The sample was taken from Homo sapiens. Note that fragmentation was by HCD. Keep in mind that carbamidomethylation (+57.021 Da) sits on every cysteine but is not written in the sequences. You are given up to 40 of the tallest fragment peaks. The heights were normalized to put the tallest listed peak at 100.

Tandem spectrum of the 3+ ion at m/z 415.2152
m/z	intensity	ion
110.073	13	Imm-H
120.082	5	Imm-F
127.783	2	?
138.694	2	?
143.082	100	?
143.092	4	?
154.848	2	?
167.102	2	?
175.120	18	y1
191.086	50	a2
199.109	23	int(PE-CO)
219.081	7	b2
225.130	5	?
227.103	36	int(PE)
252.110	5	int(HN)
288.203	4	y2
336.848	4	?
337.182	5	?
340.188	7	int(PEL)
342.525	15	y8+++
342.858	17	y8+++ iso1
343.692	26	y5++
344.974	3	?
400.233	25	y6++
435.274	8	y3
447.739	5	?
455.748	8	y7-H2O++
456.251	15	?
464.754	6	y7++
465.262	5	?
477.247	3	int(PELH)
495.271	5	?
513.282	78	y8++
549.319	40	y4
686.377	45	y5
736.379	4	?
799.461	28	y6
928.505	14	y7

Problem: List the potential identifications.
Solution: SMPELHNFLR
Estimated probability: 99%